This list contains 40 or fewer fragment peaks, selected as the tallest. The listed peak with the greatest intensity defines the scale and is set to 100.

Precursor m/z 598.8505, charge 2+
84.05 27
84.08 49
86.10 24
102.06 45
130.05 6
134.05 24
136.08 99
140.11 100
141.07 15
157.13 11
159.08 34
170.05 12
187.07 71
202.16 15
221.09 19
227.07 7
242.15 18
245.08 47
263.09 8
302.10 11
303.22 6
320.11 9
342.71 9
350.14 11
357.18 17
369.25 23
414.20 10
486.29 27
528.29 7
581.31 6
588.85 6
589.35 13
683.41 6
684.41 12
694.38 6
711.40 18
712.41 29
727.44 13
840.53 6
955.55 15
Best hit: GK[Propionyl]DIGK[Propionyl]PIEK (40%)
Peaks accounted for:
84.05 27 imm E-H2O
84.08 49 imm K-NH3
86.10 24 imm L/I
102.06 45 imm E
130.05 6 ?
134.05 24 ?
136.08 99 ?
140.11 100 ?
141.07 15 ?
157.13 11 ?
159.08 34 ?
170.05 12 ?
187.07 71 ?
202.16 15 ?
221.09 19 ?
227.07 7 ?
242.15 18 b2
245.08 47 ?
263.09 8 ?
302.10 11 ?
303.22 6 ?
320.11 9 ?
342.71 9 ?
350.14 11 ?
357.18 17 b3
369.25 23 ?
414.20 10 ?
486.29 27 y4
528.29 7 ?
581.31 6 ?
588.85 6 ?
589.35 13 ?
683.41 6 a6
684.41 12 ?
694.38 6 b6-NH3
711.40 18 b6
712.41 29 ?
727.44 13 y6
840.53 6 y7
955.55 15 y8

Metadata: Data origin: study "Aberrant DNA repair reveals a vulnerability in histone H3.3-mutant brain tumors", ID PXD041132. Sampled organism(s): Homo sapiens. The sample was digested using trypsin. Fragment spectra were generated by HCD and measured on Q Exactive HF.